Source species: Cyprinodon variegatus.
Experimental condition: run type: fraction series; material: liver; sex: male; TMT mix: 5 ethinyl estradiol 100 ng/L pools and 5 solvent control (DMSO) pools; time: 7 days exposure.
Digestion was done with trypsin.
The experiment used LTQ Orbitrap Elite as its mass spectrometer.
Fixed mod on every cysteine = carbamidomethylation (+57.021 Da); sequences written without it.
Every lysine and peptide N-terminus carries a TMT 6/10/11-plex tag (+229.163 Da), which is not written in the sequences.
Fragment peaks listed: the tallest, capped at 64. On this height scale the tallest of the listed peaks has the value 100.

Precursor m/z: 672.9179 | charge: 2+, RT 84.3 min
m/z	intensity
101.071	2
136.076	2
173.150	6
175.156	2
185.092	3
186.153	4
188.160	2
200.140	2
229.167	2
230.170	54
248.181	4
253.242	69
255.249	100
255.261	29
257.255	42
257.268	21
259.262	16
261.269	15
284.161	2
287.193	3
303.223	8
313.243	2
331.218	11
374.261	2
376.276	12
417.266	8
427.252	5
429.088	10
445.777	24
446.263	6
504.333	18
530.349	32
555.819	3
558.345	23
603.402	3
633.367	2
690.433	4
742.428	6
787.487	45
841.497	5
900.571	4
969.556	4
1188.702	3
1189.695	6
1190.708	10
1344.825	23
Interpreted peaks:
* 101.071 = Q immonium
* 230.170 = intact tag
* 284.161 = int. PSV
* 303.223 = a1
* 331.218 = b1
* 376.276 = y1
* 417.266 = a2
* 427.252 = b2-18
* 504.333 = y2
* 530.349 = a3
* 558.345 = b3
* 603.402 = y3
* 690.433 = y4
* 742.428 = b5
* 787.487 = y5
* 841.497 = b6
* 900.571 = y6
* 969.556 = b7
* 1344.825 = prec
First choice: TNLPSVQK (near certain, 99%)
Mods: only the fixed ones; Monoisotopic mass: 1343.8178 Da; Precursor mass error: +2.5 ppm; Matched intensity: 41%; Cleavages seen: 7 of 7; From protein: D-glutamate cyclase (A0A3Q2EJY0); Position in protein: 559-566; Neutral mass: 1343.821 Da